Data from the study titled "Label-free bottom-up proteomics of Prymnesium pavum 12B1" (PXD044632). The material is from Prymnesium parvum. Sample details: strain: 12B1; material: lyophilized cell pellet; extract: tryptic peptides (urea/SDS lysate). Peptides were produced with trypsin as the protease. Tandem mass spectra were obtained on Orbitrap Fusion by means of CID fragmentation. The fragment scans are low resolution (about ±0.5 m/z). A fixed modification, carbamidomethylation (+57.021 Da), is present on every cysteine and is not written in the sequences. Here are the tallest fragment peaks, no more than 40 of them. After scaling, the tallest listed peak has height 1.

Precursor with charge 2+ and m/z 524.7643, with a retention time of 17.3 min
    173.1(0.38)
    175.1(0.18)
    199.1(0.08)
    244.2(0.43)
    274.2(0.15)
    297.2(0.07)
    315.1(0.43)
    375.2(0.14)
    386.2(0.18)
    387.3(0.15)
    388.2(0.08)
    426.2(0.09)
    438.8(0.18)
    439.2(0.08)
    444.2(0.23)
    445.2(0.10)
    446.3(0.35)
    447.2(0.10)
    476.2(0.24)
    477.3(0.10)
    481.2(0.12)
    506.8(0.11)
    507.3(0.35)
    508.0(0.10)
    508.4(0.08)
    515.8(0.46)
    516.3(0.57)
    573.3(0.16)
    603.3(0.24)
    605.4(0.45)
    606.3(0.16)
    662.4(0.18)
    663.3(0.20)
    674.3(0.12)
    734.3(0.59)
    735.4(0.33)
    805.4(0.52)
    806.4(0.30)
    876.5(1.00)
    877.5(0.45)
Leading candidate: TAAAEETTVR
Posterior probability: 0.99
Molecular formula: C42H73N13O18
Calculated monoisotopic mass: 1047.5197 Da
Matched intensity: 70%
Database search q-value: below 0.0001
Neutral mass: 1047.514 Da
Residues the ladder does not order: T1-A2
Marked peaks:
    173.1(0.38) b2
    175.1(0.18) y1
    199.1(0.08) unassigned
    244.2(0.43) b3
    274.2(0.15) y2
    297.2(0.07) b4-H2O
    315.1(0.43) b4
    375.2(0.14) y3
    386.2(0.18) unassigned
    387.3(0.15) unassigned
    388.2(0.08) unassigned
    426.2(0.09) b5-H2O
    438.8(0.18) y8 2+
    439.2(0.08) unassigned
    444.2(0.23) b5
    445.2(0.10) unassigned
    446.3(0.35) unassigned
    447.2(0.10) unassigned
    476.2(0.24) y4
    477.3(0.10) y4 iso1
    481.2(0.12) unassigned
    506.8(0.11) unassigned
    507.3(0.35) unassigned
    508.0(0.10) unassigned
    508.4(0.08) unassigned
    515.8(0.46) precursor-H2O 2+
    516.3(0.57) unassigned
    573.3(0.16) b6
    603.3(0.24) unassigned
    605.4(0.45) y5
    606.3(0.16) y5 iso1
    662.4(0.18) unassigned
    663.3(0.20) unassigned
    674.3(0.12) b7
    734.3(0.59) y6
    735.4(0.33) y6 iso1
    805.4(0.52) y7
    806.4(0.30) y7 iso1
    876.5(1.00) y8
    877.5(0.45) y8 iso1